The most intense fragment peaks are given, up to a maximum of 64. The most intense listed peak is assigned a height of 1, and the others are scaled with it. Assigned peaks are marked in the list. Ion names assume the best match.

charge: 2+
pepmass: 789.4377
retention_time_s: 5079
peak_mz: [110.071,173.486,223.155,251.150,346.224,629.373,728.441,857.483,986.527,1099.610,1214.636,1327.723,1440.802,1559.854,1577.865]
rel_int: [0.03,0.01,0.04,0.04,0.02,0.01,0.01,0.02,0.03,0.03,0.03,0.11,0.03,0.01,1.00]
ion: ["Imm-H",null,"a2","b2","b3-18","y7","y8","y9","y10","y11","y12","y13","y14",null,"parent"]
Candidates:
1. HLLDLEEVAAAGRLA [0.99]
Formula: C69H116N20O22
Calculated mass: 1576.8573 Da
Share of listed intensity explained: 98%
Bond coverage: 8 of 14
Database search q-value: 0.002
Protein: Paired mesoderm homeobox protein 2 (PRRX2, Q99811)
Residues: 42-56
Order not fixed by the main ion series: A9-A15

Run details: The sample was prepared from Homo sapiens. Sample details: run type: fraction series; strain: SK-N-MC expressing HLA-A*02:01; material: cells; health: Ewing sarcoma; treatment: untreated; extract: HLA class I peptides (bb7.2 immunoprecipitation); fraction: 4. Digestion enzyme: none used. Data were collected on Orbitrap Fusion.